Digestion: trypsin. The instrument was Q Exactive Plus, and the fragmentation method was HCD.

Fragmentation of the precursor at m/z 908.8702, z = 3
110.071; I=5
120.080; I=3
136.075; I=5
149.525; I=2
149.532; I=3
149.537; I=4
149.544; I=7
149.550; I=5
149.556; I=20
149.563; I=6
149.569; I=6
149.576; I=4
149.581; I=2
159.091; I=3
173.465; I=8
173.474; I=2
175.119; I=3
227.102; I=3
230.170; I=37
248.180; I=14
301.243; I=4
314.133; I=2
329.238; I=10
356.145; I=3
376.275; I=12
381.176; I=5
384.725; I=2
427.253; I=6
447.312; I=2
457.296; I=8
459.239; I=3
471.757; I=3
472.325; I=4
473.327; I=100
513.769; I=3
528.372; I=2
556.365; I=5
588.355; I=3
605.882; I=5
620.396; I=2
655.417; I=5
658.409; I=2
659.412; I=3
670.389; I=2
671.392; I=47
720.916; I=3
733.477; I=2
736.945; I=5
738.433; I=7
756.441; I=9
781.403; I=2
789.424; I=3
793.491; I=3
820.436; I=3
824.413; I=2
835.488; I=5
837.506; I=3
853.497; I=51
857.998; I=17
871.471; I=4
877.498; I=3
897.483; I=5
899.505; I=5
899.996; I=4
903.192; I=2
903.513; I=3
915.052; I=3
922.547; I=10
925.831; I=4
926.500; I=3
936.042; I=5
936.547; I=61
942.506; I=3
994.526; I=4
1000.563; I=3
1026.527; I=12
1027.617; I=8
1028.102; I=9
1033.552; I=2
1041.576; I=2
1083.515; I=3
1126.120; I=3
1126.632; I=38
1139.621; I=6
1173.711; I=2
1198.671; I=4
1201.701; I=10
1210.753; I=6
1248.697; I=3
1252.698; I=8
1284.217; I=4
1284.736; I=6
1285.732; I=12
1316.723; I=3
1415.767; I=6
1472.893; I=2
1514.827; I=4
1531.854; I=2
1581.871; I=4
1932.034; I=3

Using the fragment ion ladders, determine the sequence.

Precursor m/z 908.8702 at 3+ works out to 2723.589 Da neutral mass.

Here is the y series, read from the C-terminus and starting from water plus a proton (19.018):
y1 376.275: +357.257 = K(+229.16)
y2 473.327: +97.052 = P
y3 588.355: +115.028 = D
y5 756.441: +168.086 = a mass that would fit A + P
y6 853.497: +97.056 = P
y7 1210.753: +357.256 = K(+229.16)
y9 1472.893: +262.140 = a mass that would fit V + Y
Interval from the last y ion to the full peptide (MH+): 1251.70 = a stretch of undetermined residues

b-ion ladder, read starting at the N-terminus, from a single proton (1.007):
b1 329.238: +328.231 = V with the terminal +229.16
b2 457.296: +128.058 = Q
b3 556.365: +99.069 = V
b4 671.392: +115.027 = D
b6 897.483: +226.091 = a mass that would fit E + P
b7 1026.527: +129.044 = E
b8 1139.621: +113.094 = L/I
b9 1252.698: +113.077 = L/I
b10 1415.767: +163.069 = Y
b11 1514.827: +99.060 = V

These singly charged ions give only part of the sequence: [TMT6plex]-VQVD(226.091 Da)ELLYVK[TMT6plex]P(168.086 Da)DPK[TMT6plex]. L = Leu or Ile.

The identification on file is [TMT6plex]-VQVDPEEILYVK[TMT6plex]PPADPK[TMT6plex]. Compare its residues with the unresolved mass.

The gap of 226.091 is PE, calculated 226.095.
The gap of 168.086 is PA, calculated 168.090.
The peptide's calculated mass is 2723.572 Da.

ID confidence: 0.90
Peak annotations: Imm-Y 136.075; internal-PE 227.102; tag ion 230.170; a(1)+ 301.243; b(1)+ 329.238; internal-PEE 356.145; y(1)+ 376.275; internal-PPAD 381.176; y(6)++ 427.253; b(2)+ 457.296; y(2)+ 473.327; a(3)+ 528.372; b(3)+ 556.365; y(3)+ 588.355; y(7)++ 605.882; internal-YVK[TMT6plex] 620.396; y(8)++ 655.417; b(4)+ 671.392; internal-LYVK[TMT6plex] 733.477; y(9)++ 736.945; y(5)-H2O+ 738.433; y(5)+ 756.441; y(10)++ 793.491; y(6)-H2O+ 835.488; y(6)+ 853.497; b(6)+ 897.483; p-NH3+++ 903.192; b(12)++ 936.547; b(7)+ 1026.527; b(16)++ 1126.632; b(8)+ 1139.621; y(17)++ 1198.671; y(7)+ 1210.753; b(9)+ 1252.698; b(10)+ 1415.767; y(9)+ 1472.893; b(11)+ 1514.827